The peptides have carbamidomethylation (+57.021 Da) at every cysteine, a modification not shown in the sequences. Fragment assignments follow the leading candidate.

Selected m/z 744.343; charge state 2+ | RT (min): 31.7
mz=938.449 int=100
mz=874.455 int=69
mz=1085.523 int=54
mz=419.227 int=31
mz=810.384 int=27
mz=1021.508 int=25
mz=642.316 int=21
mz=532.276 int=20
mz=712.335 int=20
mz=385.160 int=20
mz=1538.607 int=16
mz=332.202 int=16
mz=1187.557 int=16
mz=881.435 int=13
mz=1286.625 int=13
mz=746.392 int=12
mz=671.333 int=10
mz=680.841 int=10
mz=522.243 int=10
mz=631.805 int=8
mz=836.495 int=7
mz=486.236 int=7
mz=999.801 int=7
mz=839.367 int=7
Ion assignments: y3 = 332.202; y4 = 419.227; y7 = 810.384; y8 = 881.435; y9 = 938.449; y10 = 1085.523; y12^2+ = 642.316; y7-CH4SO = 746.392; y9-CH4SO = 874.455; b4-H2O = 385.160; b5-CH4SO = 486.236
ID: M(+15.99)GPTFGAM(+15.99)MISGQK - 45%; alternatively M(+15.99)GPTFGAMM(+15.99)ISGQK - 45%
The fragments leave the site open.
Measured neutral mass: 1486.671 Da

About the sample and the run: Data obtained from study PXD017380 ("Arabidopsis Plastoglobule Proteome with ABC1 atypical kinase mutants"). Sample organism: Arabidopsis thaliana. Sample details: strain: Col-0; time: 2.5 weeks growth; medium: soil, 16 hour photoperiod. Cleaved with trypsin. Instrument used: Q Exactive.